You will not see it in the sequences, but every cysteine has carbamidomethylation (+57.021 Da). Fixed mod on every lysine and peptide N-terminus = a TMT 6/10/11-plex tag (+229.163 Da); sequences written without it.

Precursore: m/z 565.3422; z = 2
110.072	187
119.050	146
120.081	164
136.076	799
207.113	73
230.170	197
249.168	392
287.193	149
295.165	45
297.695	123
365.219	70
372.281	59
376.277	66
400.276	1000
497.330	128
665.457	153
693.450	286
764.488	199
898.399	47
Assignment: GLPPVAAYL
ID confidence: very strong
Modifications: only the fixed ones | Mass error: -4.2 ppm | Cleavages seen: 6 of 8 | From protein: Pyruvate carboxylase (pcxa, A0A0R4IFJ4) | Neutral mass: 1128.670 Da | Termini: one end was not made by the enzyme | Residues whose order the peaks leave open: P4-V5, Y8-L9
Annotated peaks: 400.276 [b(2)+] | 136.076 [imm. Y] | 693.450 [b(5)+] | 764.488 [b(6)+] | 230.170 [cleaved tag] | 665.457 [a(5)+] | 287.193 [b(1)+] | 497.330 [b(3)+] | 365.219 [internal PPVA] | 372.281 [a(2)+] | 295.165 [y(2)+]

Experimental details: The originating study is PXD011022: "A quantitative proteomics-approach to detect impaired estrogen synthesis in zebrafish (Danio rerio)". Sample from Danio rerio. enzyme=trypsin. Mass spectrometer used: Q Exactive.